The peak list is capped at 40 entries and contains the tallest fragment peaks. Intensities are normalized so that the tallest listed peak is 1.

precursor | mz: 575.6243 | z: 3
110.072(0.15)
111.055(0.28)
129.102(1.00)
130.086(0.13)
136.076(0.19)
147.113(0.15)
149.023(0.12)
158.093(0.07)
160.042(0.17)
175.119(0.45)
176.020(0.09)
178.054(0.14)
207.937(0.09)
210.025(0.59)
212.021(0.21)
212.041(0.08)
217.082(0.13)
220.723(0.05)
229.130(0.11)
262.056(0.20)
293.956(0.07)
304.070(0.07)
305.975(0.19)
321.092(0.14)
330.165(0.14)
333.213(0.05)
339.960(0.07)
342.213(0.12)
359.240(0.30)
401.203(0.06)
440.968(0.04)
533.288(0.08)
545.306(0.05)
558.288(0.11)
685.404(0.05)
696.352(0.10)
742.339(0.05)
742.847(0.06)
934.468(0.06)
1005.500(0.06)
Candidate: LKSNNYATHYAESVK
Posterior probability: 99%
Monoisotopic mass: 1723.8529 Da; Matched intensity: 33%; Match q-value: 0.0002; Precursor neutral mass: 1723.851 Da; Order taken from the database: L1-K2, S3-Y6, T8-H9, A11-E12, S13-V14
Annotation: 110.072 [imm. H], 129.102 [y1-H2O], 130.086 [y1-NH3], 136.076 [imm. Y], 147.113 [y1], 333.213 [y3], 533.288 [y5], 696.352 [y6], 742.339 [y13²⁺], 742.847 [y13²⁺ iso1], 934.468 [y8], 1005.500 [y9]

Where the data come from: Digestion: trypsin. Tandem mass spectra were obtained on Orbitrap Fusion. Fragment m/z values are singly charged equivalents where a charge could be assigned, and as recorded otherwise.